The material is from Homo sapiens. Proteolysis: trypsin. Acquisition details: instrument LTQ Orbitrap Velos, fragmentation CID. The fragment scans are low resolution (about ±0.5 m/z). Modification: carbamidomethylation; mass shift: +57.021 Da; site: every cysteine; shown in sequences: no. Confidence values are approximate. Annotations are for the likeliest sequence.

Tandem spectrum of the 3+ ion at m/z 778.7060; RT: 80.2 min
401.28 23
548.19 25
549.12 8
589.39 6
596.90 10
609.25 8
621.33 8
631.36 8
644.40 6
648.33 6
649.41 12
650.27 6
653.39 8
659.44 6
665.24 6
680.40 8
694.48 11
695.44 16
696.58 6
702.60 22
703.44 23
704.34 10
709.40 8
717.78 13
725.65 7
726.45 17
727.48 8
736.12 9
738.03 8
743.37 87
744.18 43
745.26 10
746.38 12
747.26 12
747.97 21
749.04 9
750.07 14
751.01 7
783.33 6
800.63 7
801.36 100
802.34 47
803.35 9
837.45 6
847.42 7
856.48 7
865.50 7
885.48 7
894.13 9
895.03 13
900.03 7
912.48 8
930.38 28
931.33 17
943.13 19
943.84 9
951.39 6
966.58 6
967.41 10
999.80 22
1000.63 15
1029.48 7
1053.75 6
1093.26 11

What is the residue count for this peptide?
20 residues.

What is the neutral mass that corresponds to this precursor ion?
2333.096 Da, which is the difference m/z − 1.00728 multiplied by 3.

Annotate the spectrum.
548.19 y4, 704.34 y6, 801.36 y7, 401.28 y7^2, 930.38 y8, 943.84 y16^2, 649.41 b6, 865.50 b8, 783.33 y7-H2O, 631.36 b6-H2O, 847.42 b8-H2O, 837.45 a8, 894.13 b16^2 or y15^2, 549.12 y4 isotope, 650.27 b6 isotope, 802.34 y7 isotope, 931.33 y8 isotope

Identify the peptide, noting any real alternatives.
VIHVVTSEM(+15.99)DNYEPGVYTEK(+8.01), probability 0.99

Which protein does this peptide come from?
Catenin alpha-1 (CTNNA1, P35221), residues 552 to 571.

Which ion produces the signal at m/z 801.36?
Assignment for m/z 801.36: y7, i.e. the last 7 residues (PGVYTEK), charge 1+.